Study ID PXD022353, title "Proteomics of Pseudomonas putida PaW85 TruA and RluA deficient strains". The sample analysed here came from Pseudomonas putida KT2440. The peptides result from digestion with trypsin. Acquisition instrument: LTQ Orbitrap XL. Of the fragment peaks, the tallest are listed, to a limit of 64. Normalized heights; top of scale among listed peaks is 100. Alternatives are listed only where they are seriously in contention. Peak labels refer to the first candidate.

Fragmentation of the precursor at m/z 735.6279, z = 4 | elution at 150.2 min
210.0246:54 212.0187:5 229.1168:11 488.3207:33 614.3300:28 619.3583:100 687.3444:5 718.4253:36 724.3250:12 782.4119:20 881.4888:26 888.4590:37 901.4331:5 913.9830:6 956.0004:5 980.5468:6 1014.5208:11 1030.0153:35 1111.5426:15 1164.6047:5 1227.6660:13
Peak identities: y5 (619.36) | b15^2 (888.46) | y6 (718.43) | b18^2 (1030.02) | y4 (488.32) | y7 (881.49) | b13^2 (782.41) | b19^2 (1111.54) | internal ID (229.12) | y10 (1164.60)
Peptide call: NTLIDKRPQRPEDPDPGEYVMLSIR [90%]
Modifications: none; Elemental formula: C127H207N37O41S; Monoisotopic mass: 2938.4971 Da; Backbone bonds with an ion: 6 of 24; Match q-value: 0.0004; Organism: Pseudomonas putida; Stretches of unproven order: N1-D13, P14-D15, P16-E18, L22-R25